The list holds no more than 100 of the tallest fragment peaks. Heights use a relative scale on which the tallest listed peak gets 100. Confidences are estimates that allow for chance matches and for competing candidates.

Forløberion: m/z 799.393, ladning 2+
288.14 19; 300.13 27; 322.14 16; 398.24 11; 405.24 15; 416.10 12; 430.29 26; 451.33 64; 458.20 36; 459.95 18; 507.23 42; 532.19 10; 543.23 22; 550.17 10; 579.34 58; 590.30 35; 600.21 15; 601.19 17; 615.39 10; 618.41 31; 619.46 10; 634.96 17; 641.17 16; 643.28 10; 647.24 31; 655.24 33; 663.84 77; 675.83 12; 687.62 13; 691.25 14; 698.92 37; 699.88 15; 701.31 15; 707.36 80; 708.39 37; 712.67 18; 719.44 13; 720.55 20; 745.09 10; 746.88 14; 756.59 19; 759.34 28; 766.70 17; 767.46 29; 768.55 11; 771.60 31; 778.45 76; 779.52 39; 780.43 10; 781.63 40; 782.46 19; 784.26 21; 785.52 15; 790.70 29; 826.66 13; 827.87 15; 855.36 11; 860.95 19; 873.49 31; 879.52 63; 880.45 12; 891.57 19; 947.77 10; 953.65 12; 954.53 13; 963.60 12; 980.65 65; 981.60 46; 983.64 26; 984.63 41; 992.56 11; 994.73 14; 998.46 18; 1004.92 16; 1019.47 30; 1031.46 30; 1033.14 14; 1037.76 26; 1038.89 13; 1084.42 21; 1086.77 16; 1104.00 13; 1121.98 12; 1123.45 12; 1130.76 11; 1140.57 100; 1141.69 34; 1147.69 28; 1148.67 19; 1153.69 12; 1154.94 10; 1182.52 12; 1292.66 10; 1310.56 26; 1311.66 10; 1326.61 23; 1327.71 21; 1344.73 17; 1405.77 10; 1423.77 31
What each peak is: [(288.14, "y2"), (451.33, "y3"), (579.34, "y4"), (707.36, "y5"), (778.45, "y6"), (879.52, "y7"), (980.65, "y8"), (1140.57, "y9"), (1326.61, "y10"), (663.84, "y10++"), (720.55, "y11++"), (458.20, "b4"), (618.41, "b5"), (719.44, "b6"), (891.57, "b8"), (1019.47, "b9"), (1147.69, "b10"), (1310.56, "b11"), (1423.77, "b12"), (600.21, "b5-H2O"), (701.31, "b6-H2O"), (1292.66, "b11-H2O"), (1405.77, "b12-H2O"), (430.29, "a4"), (590.30, "a5"), (790.70, "precursor-H2O++"), (619.46, "b5 M+1"), (708.39, "y5 M+1"), (779.52, "y6 M+1"), (880.45, "y7 M+1"), (981.60, "y8 M+1"), (1141.69, "y9 M+1"), (1148.67, "b10 M+1"), (1311.66, "b11 M+1"), (1327.71, "y10 M+1")]
First choice: SAIWC[Carbamidomethyl]TTAQQYLR (confident, 99%)
Elemental formula: C70H108N20O21S
Calculated monoisotopic mass: 1596.7719 Da
Source protein: Peptide methionine sulfoxide reductase MsrA (msrA, U1GFG9)
Residues: 140-152
Protein's organism: Cutibacterium granulosum
Residues whose order the peaks leave open: S1-A2

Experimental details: Source species: Cutibacterium granulosum DSM 20700. The proteins had been digested by trypsin. Instrument = Orbitrap Fusion Lumos; fragmentation = CID. Fragment tolerance: 0.5 m/z.